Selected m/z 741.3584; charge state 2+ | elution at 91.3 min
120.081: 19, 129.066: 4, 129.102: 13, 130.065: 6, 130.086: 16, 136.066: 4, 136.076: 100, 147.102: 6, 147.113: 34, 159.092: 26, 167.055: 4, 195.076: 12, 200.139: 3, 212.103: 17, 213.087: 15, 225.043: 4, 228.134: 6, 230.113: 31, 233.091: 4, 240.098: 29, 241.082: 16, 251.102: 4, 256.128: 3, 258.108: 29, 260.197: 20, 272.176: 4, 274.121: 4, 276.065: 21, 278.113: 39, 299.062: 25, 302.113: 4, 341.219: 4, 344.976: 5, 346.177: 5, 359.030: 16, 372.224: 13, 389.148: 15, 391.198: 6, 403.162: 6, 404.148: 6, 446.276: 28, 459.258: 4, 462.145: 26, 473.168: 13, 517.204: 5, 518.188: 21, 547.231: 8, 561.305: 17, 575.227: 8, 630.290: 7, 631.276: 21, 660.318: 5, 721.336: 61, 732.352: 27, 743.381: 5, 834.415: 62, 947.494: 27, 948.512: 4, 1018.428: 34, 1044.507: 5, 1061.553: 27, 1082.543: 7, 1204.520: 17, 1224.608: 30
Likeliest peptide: QEYNLLC[+57.0215]DWIK
Posterior probability: 99%
Lower-ranked matches: nothing close
Chemical formula: C67H100N16O20S | Matched intensity: 80% | Bond coverage: 9 of 10 | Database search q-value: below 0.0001 | From protein: DNA-directed RNA polymerase (A0A3Q7H7Q7) | Protein positions: 635-645 | Protein's organism: Solanum lycopersicum | Residues whose order the peaks leave open: Q1-E2
Assigned peaks: y1-H2O = 129.102, y1-NH3 = 130.086, immonium Y = 136.076, y1 = 147.113, immonium W = 159.092, int. NL-CO = 200.139, int. NL = 228.134, a2 = 230.113, b2-H2O = 240.098, b2-NH3 = 241.082, b2 = 258.108, y2 = 260.197, int. LC[+57.0215] = 274.121, int. C[+57.0215]D = 276.065, int. YN = 278.113, int. DW = 302.113, int. NLL = 341.219, int. LC[+57.0215]D = 389.148, int. YNL = 391.198, b3-H2O = 403.162, b3-NH3 = 404.148, y3 = 446.276, int. C[+57.0215]DW = 462.145, b4-H2O = 517.204, b4-NH3 = 518.188, y4 = 561.305, int. LC[+57.0215]DW = 575.227, b5-H2O = 630.290, b5-NH3 = 631.276, y5 = 721.336, parent-H2O^2 = 732.352, b6-H2O = 743.381, y6 = 834.415, y7 = 947.494, b8-H2O = 1018.428, y8-NH3 = 1044.507, y8 = 1061.553, b9-H2O = 1204.520, y9 = 1224.608

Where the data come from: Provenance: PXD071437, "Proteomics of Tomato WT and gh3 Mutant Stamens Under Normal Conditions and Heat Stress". The sample originates from Solanum lycopersicum. Proteomes of tomato Micro-Tom wild type and gh3 mutant stamens are compared. Stamens from 10 mm buds were sampled under normal conditions and after 5 days of heat stress. The design tests genotype and heat effects. Enzyme: trypsin. Run on Q Exactive.